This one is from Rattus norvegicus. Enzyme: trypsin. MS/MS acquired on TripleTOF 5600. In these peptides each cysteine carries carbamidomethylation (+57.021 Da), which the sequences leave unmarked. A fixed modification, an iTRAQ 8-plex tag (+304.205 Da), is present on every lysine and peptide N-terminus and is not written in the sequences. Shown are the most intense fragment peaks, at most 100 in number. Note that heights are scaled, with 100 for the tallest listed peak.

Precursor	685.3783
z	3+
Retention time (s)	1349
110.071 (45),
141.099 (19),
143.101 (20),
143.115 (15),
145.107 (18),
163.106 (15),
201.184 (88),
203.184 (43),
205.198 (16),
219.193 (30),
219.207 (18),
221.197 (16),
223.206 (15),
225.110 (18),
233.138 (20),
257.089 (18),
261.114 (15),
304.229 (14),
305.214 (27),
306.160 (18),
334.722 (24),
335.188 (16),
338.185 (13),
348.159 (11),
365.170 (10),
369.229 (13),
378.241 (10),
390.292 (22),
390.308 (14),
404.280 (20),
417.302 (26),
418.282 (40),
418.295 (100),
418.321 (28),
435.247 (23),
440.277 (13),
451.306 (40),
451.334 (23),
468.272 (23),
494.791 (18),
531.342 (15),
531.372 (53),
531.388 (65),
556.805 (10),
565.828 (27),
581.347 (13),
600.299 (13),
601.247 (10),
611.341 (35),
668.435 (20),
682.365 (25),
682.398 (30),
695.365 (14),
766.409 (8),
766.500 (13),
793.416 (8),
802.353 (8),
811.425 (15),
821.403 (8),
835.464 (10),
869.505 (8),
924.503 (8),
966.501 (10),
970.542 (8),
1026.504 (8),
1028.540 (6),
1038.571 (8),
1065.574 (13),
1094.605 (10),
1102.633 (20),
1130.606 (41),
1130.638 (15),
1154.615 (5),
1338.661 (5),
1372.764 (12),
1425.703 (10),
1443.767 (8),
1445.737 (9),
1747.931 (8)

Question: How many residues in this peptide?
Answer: It contains 13 residues.

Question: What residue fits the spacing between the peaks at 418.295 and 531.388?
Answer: Peak-to-peak difference 113.093; matches leucine or isoleucine (L/I), residue mass 113.084.

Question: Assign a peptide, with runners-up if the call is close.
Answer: IIHSGGFNLEACK
Conf.: almost certain
Other possibilities: none found

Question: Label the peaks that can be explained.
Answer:
611.341	y2+
682.398	y3+
811.425	y4+
924.503	y5+
1038.571	y6+
418.295	b1+
531.388	b2+
668.435	b3+
334.722	b3++
378.241	b4++
869.505	b6+
1130.638	b8+
565.828	b8++
1372.764	b10+
1443.767	b11+
793.416	y4-H2O+
369.229	b4-H2O++
556.805	b8-H2O++
390.308	a1+
1102.633	a8+
110.071	Imm-H
305.214	tag ion

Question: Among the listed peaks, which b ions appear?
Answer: b1, b2, b3, b4, b6, b8, b10 and b11.